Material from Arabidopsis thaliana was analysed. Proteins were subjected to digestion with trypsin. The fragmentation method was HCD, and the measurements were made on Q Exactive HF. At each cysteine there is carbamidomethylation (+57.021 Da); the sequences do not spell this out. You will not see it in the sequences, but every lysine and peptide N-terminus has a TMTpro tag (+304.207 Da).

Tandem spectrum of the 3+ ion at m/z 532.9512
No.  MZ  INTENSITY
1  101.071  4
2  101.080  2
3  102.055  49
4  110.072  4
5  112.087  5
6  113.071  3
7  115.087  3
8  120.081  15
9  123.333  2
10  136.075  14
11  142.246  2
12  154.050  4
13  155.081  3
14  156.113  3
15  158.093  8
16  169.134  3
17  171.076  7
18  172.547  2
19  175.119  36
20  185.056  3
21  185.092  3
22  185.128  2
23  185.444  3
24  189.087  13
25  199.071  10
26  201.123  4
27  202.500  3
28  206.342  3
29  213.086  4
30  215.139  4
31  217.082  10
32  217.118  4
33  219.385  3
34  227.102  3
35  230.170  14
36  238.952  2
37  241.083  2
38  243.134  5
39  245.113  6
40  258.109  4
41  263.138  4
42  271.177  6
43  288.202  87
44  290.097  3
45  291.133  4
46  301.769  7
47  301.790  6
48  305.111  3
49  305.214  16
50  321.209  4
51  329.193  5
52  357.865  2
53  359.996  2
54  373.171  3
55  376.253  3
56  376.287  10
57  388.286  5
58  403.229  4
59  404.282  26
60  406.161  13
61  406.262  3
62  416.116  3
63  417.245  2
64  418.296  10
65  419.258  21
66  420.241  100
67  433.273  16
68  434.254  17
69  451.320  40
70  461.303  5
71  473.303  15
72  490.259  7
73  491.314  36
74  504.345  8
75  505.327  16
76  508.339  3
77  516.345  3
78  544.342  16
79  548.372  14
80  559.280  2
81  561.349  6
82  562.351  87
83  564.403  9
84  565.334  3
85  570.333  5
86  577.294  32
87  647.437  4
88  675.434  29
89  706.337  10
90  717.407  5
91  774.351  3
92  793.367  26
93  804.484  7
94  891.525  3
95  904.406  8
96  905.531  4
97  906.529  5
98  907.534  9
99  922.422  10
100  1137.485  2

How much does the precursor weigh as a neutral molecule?
The neutral mass is 1595.832 Da, from (m/z − 1.00728) × 3.

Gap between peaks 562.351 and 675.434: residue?
Taking the difference yields 113.083, in agreement with leucine or isoleucine (L/I), residue mass 113.084.

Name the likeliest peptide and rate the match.
VSALESESSDLR
Match probability: 99%
Other possibilities: none close

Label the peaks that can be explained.
175.119: y1 +R, 288.202: y2 +L, 403.229: y3 +D, 490.259: y4 +S, 577.294: y5 +S, 706.337: y6 +E, 793.367: y7 +S, 404.282: b1 +V, 491.314: b2 +S, 562.351: b3 +A, 675.434: b4 +L, 804.484: b5 +E, 158.093: y1-NH3, 271.177: y2-NH3, 559.280: y5-H2O, 904.406: y8-H2O, 473.303: b2-H2O, 544.342: b3-H2O, 376.287: a1, 647.437: a4, 185.128: int(AL), 189.087: int(ES-CO), 199.071: int(ES-H2O), 215.139: int(LE-CO), 217.082: int(ES), 243.134: int(LE), 290.097: int(SSD), 102.055: immonium E, 112.087: immonium R-NH3, 305.214: intact tag

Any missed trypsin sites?
There are none.